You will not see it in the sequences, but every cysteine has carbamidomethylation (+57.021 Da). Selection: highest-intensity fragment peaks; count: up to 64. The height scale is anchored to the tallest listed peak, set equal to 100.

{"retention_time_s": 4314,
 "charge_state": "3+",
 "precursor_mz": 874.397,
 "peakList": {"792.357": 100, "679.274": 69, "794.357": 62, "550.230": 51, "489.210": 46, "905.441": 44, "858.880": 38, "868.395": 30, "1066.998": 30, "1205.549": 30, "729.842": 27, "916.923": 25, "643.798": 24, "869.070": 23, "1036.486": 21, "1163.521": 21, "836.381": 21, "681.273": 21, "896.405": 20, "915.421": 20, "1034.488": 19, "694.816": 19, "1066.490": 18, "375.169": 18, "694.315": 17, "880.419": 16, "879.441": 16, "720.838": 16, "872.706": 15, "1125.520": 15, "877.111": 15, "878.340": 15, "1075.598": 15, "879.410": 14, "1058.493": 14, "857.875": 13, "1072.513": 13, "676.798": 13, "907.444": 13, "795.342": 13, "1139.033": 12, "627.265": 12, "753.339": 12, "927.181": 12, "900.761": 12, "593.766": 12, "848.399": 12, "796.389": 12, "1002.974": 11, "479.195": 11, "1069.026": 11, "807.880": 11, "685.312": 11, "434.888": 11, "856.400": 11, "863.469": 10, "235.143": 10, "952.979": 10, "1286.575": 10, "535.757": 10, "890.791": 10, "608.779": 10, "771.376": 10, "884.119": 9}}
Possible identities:
1) NPYNPIAHYDTTAEEILEACN(deam)GK [65%]
2) NPYNPIAHYDTTAEEIIEACN(deam)GK [25%]
Observed mass: 2620.169 Da
Ion assignments under the best match: y4 at 479.20, y5 +A at 550.23, y6 +E at 679.27, y7 +L at 792.36, y8 +I at 905.44, y9 +E at 1034.49, y10 +E at 1163.52, y15++ at 857.88, y19++ at 1067.00, y21++ +YN at 1205.55, y22+++ +P at 836.38, b3 +NPY at 375.17, b4 +N at 489.21, b8 at 907.44, b9++ +Y at 535.76, b11 +DT at 1286.58, b11++ at 643.80, b12++ +T at 694.32, b13++ +A at 729.84, b14++ +E at 794.36, b15++ +E at 858.88, b16++ +I at 915.42, b18++ +LE at 1036.49, y11-H2O++ at 608.78, y19-NH3++ at 1058.49, b12-H2O++ at 685.31, b13-H2O++ at 720.84, precursor-H2O+++ at 868.40, b12++ isotope at 694.82

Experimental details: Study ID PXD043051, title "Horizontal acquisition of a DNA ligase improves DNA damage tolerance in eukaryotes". The sample originates from Adineta vaga. Experimental condition: material: whole animal soluble protein extract. Proteolysis: trypsin. Instrument | timsTOF Pro.